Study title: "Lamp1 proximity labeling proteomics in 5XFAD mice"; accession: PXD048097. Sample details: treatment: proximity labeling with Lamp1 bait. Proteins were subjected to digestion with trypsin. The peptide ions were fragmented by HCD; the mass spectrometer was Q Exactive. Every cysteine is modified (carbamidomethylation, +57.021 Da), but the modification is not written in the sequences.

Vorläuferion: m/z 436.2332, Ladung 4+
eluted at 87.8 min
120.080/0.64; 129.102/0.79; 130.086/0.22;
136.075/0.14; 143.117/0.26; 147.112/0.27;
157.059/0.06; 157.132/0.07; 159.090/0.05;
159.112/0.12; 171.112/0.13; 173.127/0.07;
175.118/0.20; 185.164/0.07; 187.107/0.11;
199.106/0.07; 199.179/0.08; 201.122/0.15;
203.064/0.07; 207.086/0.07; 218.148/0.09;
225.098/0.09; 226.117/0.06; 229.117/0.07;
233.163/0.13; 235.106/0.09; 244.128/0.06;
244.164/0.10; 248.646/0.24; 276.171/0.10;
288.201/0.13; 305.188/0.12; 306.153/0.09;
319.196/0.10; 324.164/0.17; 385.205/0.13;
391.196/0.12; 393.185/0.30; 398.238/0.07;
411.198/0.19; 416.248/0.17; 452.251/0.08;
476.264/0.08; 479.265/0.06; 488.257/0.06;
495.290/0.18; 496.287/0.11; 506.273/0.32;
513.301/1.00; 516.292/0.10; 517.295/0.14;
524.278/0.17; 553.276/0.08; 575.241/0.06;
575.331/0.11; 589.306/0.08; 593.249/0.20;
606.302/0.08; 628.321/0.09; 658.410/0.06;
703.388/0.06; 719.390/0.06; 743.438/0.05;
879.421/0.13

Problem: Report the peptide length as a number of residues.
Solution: It contains 16 residues.

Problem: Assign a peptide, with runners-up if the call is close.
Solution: SVHSLISDFKDPPTAK (confident, 99%)

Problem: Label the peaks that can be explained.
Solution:
120.080: immonium F
129.102: y1-H2O
130.086: y1-NH3
147.112: y1
159.112: a2
171.112: int PT-CO
187.107: b2
199.106: int PT
201.122: y2-NH3
203.064: int SD
207.086: int HS-H2O
218.148: y2
225.098: int HS
244.128: int KD
276.171: int FK
306.153: b3-H2O
319.196: y3
324.164: b3
391.196: int DFK
393.185: b4-H2O
398.238: y4-H2O
411.198: b4
416.248: y4
452.251: y8^2
495.290: y5-H2O
496.287: a5
506.273: b5-H2O
513.301: y5
524.278: b5
553.276: y10^2
606.302: b11-H2O^2
628.321: y6

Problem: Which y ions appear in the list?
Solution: y1, y2, y3, y4, y5, y6, y8 and y10.

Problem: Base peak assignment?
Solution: The peak at m/z 513.301 is y5: the last 5 residues (PPTAK), charge 1+.